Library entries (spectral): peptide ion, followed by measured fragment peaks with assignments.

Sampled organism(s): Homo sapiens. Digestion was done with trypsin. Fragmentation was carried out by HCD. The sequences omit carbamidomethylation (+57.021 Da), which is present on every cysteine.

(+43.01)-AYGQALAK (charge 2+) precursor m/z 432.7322
101.071  37 <Q immonium>; 104.053  57;
115.051  229 <b1>; 129.102  111 <y1-H2O>;
130.087  43 <y1-NH3>; 136.076  999 <Y immonium>;
147.113  105 <y1>; 155.127  39;
157.097  42; 175.090  36;
185.128  40 <AL internal>; 186.087  44 <GQ internal>;
190.053  37; 203.085  55;
207.113  435; 208.953  50;
210.950  55; 218.150  132 <y2>;
233.092  88; 235.108  101;
257.124  92 <GQA internal>; 278.114  42 <b2>;
289.125  58; 331.234  65 <y3>;
349.151  38 <YGQ internal>; 355.700  49;
359.136  143; 370.208  37 <GQAL internal>;
375.711  94 <y7²⁺>; 389.253  42;
402.271  91 <y4>; 415.231  53;
420.187  30 <YGQA internal>; 441.246  35;
513.304  30 <y5-NH3>; 530.330  55 <y5>;
561.274  63; 585.334  49;
587.351  841 <y6>; 750.415  378 <y7>
Probability correct: 0.99

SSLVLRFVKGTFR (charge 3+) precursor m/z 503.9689
120.081  47 <F immonium>; 129.066  48;
129.103  91; 143.118  28;
147.077  98 <a2>; 149.045  166;
167.056  210; 168.056  31;
173.128  40; 175.072  69 <b2>;
175.120  46 <y1>; 221.085  36;
239.095  119; 270.146  88 <b3-H2O>;
281.051  129; 282.051  43;
288.155  36 <b3>; 299.062  999;
301.061  87; 344.977  142;
359.029  145; 415.037  310;
445.947  78 <y11³⁺>; 446.282  81 <y11³⁺ isotope>;
464.959  48; 474.959  55 <y12³⁺>;
480.257  142 <y4>; 481.819  31;
497.965  32 <prec-H2O³⁺>; 498.301  46 <prec-H2O³⁺ isotope>;
505.800  35 <y8²⁺>; 553.830  29 <y9-NH3²⁺>;
562.341  245 <y9²⁺>; 608.352  94 <y5>;
611.876  417 <y10²⁺>; 659.902  29 <y11-NH3²⁺>;
668.418  362 <y11²⁺>; 711.933  97 <y12²⁺>;
712.437  107 <y12²⁺ isotope>; 803.475  38 <b7>
Probability correct: 0.99